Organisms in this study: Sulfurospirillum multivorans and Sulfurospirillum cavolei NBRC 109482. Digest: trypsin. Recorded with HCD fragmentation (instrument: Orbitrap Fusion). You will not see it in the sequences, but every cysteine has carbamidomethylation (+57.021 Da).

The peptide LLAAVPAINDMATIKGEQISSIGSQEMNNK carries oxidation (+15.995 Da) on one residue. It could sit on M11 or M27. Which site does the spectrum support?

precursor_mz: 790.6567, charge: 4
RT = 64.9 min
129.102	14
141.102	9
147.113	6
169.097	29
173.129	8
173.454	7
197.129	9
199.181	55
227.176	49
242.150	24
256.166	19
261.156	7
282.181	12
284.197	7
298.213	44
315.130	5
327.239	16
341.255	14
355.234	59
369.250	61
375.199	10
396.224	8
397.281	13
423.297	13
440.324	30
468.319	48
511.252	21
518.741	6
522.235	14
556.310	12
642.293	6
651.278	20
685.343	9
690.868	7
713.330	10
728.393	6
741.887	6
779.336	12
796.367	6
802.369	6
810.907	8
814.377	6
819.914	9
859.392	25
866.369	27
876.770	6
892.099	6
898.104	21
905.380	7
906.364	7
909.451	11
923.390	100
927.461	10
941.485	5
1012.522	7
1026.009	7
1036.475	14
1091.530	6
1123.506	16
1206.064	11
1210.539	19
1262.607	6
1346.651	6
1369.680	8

Ion(s) y(5) at 651.278, y(7) at 866.369 and y(8) at 923.390: match for M27, no match for M11. The modification resides on M27; written in full, LLAAVPAINDMATIKGEQISSIGSQEM[Oxidation]NNK.

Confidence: firm
Ions assigned: y(1)-H2O at 129.102 | int(PA-CO) at 141.102 | y(1) at 147.113 | int(PA) at 169.097 | int(VP) at 197.129 | a(2) at 199.181 | b(2) at 227.176 | int(QI) at 242.150 | int(LAA) at 256.166 | y(2) at 261.156 | int(PAI) at 282.181 | b(3) at 298.213 | int(GEQ) at 315.130 | a(4) at 341.255 | int(LAAV) at 355.234 | b(4) at 369.250 | y(3) at 375.199 | int(PAIN) at 396.224 | a(5) at 440.324 | b(5) at 468.319 | int(PAIND) at 511.252 | y(9)^2 at 518.741 | y(4) at 522.235 | int(PAINDM) at 642.293 | y(5) at 651.278 | y(6) at 779.336 | y(7)-CH4SO at 802.369 | y(8)-CH4SO at 859.392 | y(7) at 866.369 | y(25)^3 at 898.104 | y(8)-H2O at 905.380 | y(8)-NH3 at 906.364 | y(8) at 923.390 | y(19)^2 at 1026.009 | y(9) at 1036.475 | y(20)^2 at 1091.530 | y(10) at 1123.506 | y(22)^2 at 1206.064 | y(11) at 1210.539 | y(23)^2 at 1262.607 | y(25)^2 at 1346.651